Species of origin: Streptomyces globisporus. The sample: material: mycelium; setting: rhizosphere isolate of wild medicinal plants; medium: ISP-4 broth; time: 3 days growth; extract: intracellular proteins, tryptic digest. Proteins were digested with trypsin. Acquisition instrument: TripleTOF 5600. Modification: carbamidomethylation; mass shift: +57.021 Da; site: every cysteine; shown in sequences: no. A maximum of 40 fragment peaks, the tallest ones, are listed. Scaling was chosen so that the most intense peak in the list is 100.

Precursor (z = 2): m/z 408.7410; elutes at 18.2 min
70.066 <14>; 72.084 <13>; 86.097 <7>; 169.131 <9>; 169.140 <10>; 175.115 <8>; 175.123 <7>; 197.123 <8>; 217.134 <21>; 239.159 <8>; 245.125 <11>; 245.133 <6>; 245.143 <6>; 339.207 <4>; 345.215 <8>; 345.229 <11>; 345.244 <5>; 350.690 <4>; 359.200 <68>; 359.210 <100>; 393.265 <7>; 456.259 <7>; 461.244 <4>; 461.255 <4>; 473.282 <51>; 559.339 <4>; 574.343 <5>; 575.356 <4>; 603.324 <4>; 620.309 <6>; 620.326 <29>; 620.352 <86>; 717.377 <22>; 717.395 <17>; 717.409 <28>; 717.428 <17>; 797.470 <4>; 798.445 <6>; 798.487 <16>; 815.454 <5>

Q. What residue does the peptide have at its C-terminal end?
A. Arginine (R)

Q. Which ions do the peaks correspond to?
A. 359.210 is y6^2, 620.352 is y5, 473.282 is y4, 717.409 is y6, 70.066 is P immonium, 72.084 is V immonium, 345.229 is y3, 169.131 is a2, 175.123 is y1, 456.259 is y4-NH3, 350.690 is y6-NH3^2, 603.324 is y5-NH3

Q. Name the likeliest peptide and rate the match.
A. VPFQVAR [95%]

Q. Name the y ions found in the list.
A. y1, y3, y4, y5 and y6.